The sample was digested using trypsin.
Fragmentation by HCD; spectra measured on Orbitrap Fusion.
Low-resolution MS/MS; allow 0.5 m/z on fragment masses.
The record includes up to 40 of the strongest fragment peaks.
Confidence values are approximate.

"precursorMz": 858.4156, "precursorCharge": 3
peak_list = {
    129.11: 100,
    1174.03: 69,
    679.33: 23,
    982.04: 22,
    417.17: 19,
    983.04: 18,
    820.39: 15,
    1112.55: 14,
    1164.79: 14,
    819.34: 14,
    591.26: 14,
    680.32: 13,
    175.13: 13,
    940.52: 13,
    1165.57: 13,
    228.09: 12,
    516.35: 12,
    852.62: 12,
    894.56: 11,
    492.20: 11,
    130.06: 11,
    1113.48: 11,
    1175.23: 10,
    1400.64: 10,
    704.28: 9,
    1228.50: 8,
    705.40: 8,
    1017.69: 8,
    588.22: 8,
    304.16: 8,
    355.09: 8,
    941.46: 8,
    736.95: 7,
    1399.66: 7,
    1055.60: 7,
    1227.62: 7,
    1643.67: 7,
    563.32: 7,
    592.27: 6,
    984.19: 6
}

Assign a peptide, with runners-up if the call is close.
- VKPQEHVIDQGDDGDNFYVIER	almost certain, 99%

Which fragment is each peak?
175.13 y1+; 228.09 b2+; 304.16 y2+; 417.17 y3+; 516.35 y4+; 588.22 b10++; 679.33 y5+; 852.62 p-H2O+++; 940.52 y7+; 941.46 y7+ iso1; 1055.60 y8+; 1112.55 y9+; 1113.48 y9+ iso1; 1174.03 y20++; 1227.62 y10+; 1228.50 y21-H2O++; 1399.66 y12+

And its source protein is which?
cAMP-dependent protein kinase type II-alpha regulatory subunit (prkar2a.L, A0A1L8GPR3), residues 161 to 182.